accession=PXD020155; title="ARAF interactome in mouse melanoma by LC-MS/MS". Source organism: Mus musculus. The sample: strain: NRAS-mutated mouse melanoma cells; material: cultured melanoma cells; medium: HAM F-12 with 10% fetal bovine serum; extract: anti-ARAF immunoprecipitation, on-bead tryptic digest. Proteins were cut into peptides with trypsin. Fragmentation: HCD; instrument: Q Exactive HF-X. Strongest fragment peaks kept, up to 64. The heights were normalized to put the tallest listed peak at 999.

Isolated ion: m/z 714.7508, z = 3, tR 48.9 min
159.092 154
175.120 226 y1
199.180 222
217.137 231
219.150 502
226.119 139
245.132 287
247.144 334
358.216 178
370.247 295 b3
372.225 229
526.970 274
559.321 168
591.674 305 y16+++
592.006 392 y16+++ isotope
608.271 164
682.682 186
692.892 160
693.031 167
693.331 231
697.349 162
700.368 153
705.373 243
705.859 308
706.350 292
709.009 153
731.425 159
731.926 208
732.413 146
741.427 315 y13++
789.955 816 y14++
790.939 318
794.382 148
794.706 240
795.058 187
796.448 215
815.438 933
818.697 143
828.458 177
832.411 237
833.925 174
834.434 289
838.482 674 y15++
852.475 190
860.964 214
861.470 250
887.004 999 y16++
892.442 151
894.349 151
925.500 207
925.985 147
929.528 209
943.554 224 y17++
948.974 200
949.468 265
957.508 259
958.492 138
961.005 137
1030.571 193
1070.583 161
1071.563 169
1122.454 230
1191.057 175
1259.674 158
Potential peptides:
- KQLPPPPPPVPPPRPLMQR (probable, 90%)
Modifications: none; Elemental formula: C100H164N28O22S; Precursor error: +0.5 ppm; Bonds covered: 6 of 18; From protein: E3 ubiquitin-protein ligase RBBP6 (Rbbp6, P97868); Order taken from the database: K1-Q2, P7-Q18